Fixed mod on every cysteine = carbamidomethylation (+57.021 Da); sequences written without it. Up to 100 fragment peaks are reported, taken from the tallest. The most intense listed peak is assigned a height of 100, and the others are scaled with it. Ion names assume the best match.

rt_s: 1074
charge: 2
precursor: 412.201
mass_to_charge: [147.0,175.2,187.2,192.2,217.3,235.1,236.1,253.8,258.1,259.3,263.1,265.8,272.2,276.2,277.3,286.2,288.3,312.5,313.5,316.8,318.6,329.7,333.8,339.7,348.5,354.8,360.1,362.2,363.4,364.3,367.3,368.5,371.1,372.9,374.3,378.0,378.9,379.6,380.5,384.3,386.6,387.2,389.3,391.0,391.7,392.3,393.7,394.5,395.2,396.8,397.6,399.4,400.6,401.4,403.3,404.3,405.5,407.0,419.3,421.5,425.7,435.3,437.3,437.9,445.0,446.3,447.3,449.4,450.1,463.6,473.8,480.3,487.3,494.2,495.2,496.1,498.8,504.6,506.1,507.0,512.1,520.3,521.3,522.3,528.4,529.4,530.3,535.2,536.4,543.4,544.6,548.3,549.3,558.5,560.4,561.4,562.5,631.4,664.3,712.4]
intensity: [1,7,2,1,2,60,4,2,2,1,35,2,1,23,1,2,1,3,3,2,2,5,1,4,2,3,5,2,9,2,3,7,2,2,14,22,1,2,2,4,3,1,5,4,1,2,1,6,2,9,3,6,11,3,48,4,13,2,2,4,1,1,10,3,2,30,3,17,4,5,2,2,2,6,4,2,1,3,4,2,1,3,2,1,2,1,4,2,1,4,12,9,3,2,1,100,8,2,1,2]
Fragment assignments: y1 (175.2); y2 (276.2); y3 (389.3); y4 (446.3); y5 (561.4); b2 (263.1); b3 (378.0); b5 (548.3); y2-H2O (258.1); y5-H2O (543.4); b3-H2O (360.1); b5-H2O (530.3); b6-H2O (631.4); a2 (235.1); prec-H2O^2 (403.3); b3 iso1 (378.9); y4 iso1 (447.3); b5 iso1 (549.3); y5 iso1 (562.5)
Leading candidate: DFDGITR, probability 99%
PTMs: none; Elemental formula: C35H54N10O13; Bond coverage: 5 of 6; Observed mass: 822.387 Da; Residues whose order the peaks leave open: D1-F2

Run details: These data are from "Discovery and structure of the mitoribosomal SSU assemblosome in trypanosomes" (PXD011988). Species: Trypanosoma brucei brucei TREU927. Proteins were proteolysed with trypsin. Spectra were acquired on LTQ Orbitrap Elite. The fragment scans are low resolution (about ±0.5 m/z).